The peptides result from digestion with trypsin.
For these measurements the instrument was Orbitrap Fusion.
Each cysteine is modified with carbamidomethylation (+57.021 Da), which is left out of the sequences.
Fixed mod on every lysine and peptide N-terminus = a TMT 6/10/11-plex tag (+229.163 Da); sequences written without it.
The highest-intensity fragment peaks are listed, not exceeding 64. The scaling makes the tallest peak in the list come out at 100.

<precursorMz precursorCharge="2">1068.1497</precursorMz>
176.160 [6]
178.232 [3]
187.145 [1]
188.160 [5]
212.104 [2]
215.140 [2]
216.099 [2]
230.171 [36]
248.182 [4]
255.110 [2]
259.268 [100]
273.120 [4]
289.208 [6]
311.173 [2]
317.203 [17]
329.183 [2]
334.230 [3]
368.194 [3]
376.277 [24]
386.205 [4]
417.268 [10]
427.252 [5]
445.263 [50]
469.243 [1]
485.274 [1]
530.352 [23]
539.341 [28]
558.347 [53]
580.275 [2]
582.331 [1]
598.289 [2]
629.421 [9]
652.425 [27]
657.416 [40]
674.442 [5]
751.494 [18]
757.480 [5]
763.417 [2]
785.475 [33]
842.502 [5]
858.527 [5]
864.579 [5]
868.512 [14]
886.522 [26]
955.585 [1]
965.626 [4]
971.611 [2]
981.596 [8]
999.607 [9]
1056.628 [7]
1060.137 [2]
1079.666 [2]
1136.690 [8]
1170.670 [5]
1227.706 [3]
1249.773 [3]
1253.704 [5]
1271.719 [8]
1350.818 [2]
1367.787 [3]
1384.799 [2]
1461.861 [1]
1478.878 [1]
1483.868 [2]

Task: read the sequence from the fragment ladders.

Precursor: m/z 1068.1497; charge: 2+; neutral mass: 2134.285 Da.

y series (read from the C-terminus; start 19.018, water plus a proton):
y1 376.277: +357.259 = K(+229.16)
y2 539.341: +163.064 = Y
y3 652.425: +113.084 = L/I
y4 751.494: +99.069 = V
y5 864.579: +113.085 = L/I
y6 965.626: +101.047 = T
y7 1079.666: +114.040 = N
y8 1136.690: +57.024 = G
y9 1249.773: +113.083 = L/I
y10 1350.818: +101.045 = T
y11 1478.878: +128.060 = Q
Final y -> MH+: 656.41 = unidentified residues

b fragments, read from the N-terminus, starting with one proton (1.007):
b1 317.203: +316.196 = S with the terminal +229.16
b2 445.263: +128.060 = Q
b3 558.347: +113.084 = L/I
b4 657.416: +99.069 = V
b5 785.475: +128.059 = Q
b6 886.522: +101.047 = T
b7 999.607: +113.085 = L/I
b8 1056.628: +57.021 = G
b9 1170.670: +114.042 = N
b10 1271.719: +101.049 = T
b11 1384.799: +113.080 = L/I
b12 1483.868: +99.069 = V
The last b ion falls 633.41 short of MH+ minus water, which corresponds to unidentified residues

For the matched peptide, SQLVQTIGNTIVLYK, the calculated mass is 2134.277 Da. These steps cannot tell L from I.

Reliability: secure, 99%
Peak identities: int TI-CO 187.145; int TI 215.140; int NT 216.099; whole tag 230.171; int GNT-H2O 255.110; int GNT 273.120; a1 289.208; int VQT-H2O 311.173; b1 317.203; int VQT 329.183; y1 376.277; int TIGN 386.205; a2 417.268; b2-H2O 427.252; b2 445.263; a3 530.352; y2 539.341; b3 558.347; a4 629.421; y3 652.425; b4 657.416; y4 751.494; a5 757.480; b5 785.475; a6 858.527; y5 864.579; b6-H2O 868.512; b6 886.522; y6 965.626; a7 971.611; b7-H2O 981.596; b7 999.607; b8 1056.628; y7 1079.666; y8 1136.690; b9 1170.670; y9 1249.773; b10-H2O 1253.704; b10 1271.719; y10 1350.818; b11-NH3 1367.787; b11 1384.799; y11-NH3 1461.861; y11 1478.878; b12 1483.868